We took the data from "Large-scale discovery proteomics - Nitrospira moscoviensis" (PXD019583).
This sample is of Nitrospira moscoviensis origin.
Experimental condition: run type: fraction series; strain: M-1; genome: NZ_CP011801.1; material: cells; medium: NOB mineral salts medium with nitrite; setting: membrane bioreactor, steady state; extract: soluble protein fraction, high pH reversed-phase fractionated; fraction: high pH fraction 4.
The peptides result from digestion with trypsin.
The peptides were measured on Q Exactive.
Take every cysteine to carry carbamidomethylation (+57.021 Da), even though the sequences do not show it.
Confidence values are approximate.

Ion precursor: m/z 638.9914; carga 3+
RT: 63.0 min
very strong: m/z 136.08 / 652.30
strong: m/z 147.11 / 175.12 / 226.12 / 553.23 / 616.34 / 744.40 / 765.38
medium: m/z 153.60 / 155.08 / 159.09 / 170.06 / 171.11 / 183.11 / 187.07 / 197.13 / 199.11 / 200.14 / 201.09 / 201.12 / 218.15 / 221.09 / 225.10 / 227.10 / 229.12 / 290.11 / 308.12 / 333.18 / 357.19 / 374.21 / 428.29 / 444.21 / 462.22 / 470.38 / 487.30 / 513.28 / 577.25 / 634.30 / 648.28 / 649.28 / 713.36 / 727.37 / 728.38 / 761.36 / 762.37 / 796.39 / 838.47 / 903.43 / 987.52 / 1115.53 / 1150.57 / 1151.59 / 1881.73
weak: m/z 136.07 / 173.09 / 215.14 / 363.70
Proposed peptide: SHAEQVIYGSVQEIAQR (prob. 0.99)
Modified residues: none
Monoisotopic mass: 1913.9595 Da
Precursor error: -3.7 ppm
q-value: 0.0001
Protein match: Putative protease htpX (htpX, A0A0K2GEK8)
Species: Nitrospira moscoviensis
Assignments:
m/z 136.08: imm Y
m/z 173.09: int AE-CO
m/z 175.12: y1
m/z 201.09: int AE
m/z 221.09: int YG
m/z 225.10: b2
m/z 290.11: int YGS-H2O
m/z 308.12: int YGS
m/z 357.19: y3-NH3
m/z 363.70: y6-H2O++
m/z 374.21: y3
m/z 444.21: int SVQE
m/z 487.30: y4
m/z 553.23: b5
m/z 616.34: y5
m/z 634.30: b6-H2O
m/z 652.30: b6
m/z 727.37: y6-NH3
m/z 744.40: y6
m/z 762.37: b14-H2O++
m/z 765.38: b7
m/z 987.52: y9
m/z 1150.57: y10
Probably mixed in: LDFSSM(+15.99)TPQQLADEGEK [z=3] - y1 147.11, b2 229.12, y3 333.18, y4 462.22, y5 577.25, y6 648.28